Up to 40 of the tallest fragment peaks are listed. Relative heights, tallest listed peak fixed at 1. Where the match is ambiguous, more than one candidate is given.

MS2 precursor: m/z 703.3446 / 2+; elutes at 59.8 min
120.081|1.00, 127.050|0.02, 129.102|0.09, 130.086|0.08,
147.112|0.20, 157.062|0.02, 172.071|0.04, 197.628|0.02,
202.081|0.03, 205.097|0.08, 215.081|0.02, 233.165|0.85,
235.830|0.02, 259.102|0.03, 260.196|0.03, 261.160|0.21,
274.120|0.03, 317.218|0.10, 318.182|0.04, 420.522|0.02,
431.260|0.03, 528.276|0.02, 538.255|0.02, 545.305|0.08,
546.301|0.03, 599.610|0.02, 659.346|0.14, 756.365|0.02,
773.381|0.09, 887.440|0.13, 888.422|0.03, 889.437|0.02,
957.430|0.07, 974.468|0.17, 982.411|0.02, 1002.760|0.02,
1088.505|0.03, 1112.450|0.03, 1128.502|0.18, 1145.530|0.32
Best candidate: LFGNSNNNNNGLK, probability 0.99
Mods: none
Molecular formula: C58H92N20O21
Mass error: +0.0 ppm
Matched intensity: 87%
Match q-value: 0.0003
From protein: Cag pathogenicity island protein CagA (CagA, A0A097ZNM1)
Species: Helicobacter pylori
Precursor neutral mass: 1404.675 Da
Fragment assignments: 120.081 [immonium F], 129.102 [y1-H2O], 130.086 [y1-NH3], 147.112 [y1], 172.071 [int. GN], 202.081 [int. NS], 205.097 [int. FG], 233.165 [a2], 259.102 [int. GNS], 260.196 [y2], 261.160 [b2], 317.218 [y3], 318.182 [b3], 431.260 [y4], 528.276 [y5-NH3], 545.305 [y5], 659.346 [y6], 756.365 [y7-NH3], 773.381 [y7], 887.440 [y8], 974.468 [y9], 1088.505 [y10], 1145.530 [y11]

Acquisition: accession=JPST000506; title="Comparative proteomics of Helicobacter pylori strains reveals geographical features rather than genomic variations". Proteins were proteolysed with trypsin.